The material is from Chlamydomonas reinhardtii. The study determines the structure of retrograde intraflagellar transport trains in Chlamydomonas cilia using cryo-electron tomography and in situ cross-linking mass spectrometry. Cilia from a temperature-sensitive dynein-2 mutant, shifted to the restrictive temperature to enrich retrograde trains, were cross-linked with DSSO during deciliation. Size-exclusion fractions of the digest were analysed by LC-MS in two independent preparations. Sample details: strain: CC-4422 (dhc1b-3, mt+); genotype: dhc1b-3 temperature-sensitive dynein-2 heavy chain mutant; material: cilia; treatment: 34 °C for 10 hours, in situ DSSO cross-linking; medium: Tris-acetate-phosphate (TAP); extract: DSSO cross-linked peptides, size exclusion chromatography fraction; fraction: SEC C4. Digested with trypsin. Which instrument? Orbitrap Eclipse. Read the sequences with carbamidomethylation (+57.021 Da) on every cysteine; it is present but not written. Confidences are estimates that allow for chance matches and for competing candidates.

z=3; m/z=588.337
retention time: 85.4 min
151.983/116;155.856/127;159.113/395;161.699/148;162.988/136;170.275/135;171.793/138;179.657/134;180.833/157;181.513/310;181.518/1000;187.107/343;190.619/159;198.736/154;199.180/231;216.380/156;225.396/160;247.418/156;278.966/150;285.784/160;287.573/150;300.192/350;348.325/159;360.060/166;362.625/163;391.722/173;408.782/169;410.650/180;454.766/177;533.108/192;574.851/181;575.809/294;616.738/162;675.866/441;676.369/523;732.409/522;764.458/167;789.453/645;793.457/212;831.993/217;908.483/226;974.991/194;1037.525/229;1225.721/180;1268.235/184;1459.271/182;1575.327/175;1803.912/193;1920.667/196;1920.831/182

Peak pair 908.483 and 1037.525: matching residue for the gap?
Measured gap 129.042 versus residue mass 129.043: a match to glutamate (E).

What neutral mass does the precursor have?
1761.989 Da. Working: subtract the proton mass 1.00728 from the m/z, then multiply by 3.

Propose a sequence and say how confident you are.
SVLISILEDYVLKDR - 99%

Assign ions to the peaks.
159.113 is a2, 187.107 is b2, 300.192 is b3, 575.809 is y9²⁺, 675.866 is y11²⁺, 676.369 is y11²⁺ 13C, 732.409 is y12²⁺, 793.457 is y6, 908.483 is y7, 1037.525 is y8